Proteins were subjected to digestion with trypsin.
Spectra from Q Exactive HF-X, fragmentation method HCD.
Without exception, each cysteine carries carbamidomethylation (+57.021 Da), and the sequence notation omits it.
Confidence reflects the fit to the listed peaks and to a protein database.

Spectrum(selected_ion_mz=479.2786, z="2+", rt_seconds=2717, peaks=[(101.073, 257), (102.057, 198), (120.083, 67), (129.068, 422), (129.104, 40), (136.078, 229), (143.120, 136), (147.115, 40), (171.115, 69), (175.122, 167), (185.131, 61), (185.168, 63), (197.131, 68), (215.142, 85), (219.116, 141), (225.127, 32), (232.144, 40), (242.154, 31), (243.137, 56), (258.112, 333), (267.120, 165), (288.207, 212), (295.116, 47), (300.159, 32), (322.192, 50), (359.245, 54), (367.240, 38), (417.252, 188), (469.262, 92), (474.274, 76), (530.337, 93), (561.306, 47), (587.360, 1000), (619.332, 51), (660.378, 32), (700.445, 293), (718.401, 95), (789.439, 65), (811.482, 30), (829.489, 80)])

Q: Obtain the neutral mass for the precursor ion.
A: Computed: 956.543 Da. Method: (m/z − 1.00728) × 2.

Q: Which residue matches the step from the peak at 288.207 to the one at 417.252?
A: The spacing comes out at 129.045. That corresponds to glutamate (E), residue mass 129.043.

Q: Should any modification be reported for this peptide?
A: Modifications to report: none.

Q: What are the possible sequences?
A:
1) GAELGIEIR - 0.99

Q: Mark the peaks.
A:
587.360	y5
129.068	b2
258.112	b3
700.445	y6
101.073	a2
288.207	y2
102.057	immonium E
417.252	y3
175.122	y1
143.120	internal-LG-CO
530.337	y4
215.142	internal-EL-CO
829.489	y7
171.115	internal-LG
243.137	internal-EL
300.159	internal-ELG
225.127	internal-EL-H2O
811.482	y7-H2O

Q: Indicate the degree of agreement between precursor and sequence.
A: Referenced to the computed m/z of 479.2718, the error is +14.1 ppm.

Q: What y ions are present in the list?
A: y1, y2, y3, y4, y5, y6 and y7.